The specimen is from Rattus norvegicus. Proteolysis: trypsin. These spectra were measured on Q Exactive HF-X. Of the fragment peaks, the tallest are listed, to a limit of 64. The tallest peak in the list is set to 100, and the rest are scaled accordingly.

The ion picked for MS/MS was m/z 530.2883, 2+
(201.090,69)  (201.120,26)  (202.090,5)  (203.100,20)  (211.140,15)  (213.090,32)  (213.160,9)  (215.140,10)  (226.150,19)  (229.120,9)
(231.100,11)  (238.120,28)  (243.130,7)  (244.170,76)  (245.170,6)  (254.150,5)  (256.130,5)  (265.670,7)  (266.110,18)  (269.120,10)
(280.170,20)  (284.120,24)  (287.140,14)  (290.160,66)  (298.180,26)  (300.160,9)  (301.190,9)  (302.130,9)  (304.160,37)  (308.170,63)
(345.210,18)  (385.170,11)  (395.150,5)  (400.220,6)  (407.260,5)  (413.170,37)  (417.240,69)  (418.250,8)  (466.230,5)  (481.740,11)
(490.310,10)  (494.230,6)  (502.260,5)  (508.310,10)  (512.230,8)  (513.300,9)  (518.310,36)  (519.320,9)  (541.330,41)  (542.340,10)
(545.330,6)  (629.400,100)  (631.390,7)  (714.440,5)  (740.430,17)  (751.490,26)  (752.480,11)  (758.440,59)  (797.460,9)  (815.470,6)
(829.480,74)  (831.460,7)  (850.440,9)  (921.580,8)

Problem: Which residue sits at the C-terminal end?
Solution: Arginine, R.

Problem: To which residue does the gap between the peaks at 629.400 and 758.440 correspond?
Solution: Spacing 129.040 -> glutamate (E), residue mass 129.043.

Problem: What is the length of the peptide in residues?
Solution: Residue count: 9.

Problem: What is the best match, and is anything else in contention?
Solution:
1) ETAEVLLER [0.99]

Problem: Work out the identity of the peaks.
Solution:
| m/z | ion |
|---|---|
| 304.160 | y2+ |
| 417.240 | y3+ |
| 265.670 | y4++ |
| 629.400 | y5+ |
| 758.440 | y6+ |
| 829.480 | y7+ |
| 231.100 | b2+ |
| 302.130 | b3+ |
| 287.140 | y2-NH3+ |
| 400.220 | y3-NH3+ |
| 513.300 | y4-NH3+ |
| 740.430 | y6-H2O+ |
| 213.090 | b2-H2O+ |
| 284.120 | b3-H2O+ |
| 413.170 | b4-H2O+ |
| 512.230 | b5-H2O+ |
| 203.100 | a2+ |
| 213.160 | int VL |
| 229.120 | int EV |

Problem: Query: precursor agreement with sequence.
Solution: Compared with the calculated m/z (530.2877), the error amounts to +1.2 ppm.

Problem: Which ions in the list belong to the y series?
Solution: y2, y3, y4, y5, y6 and y7.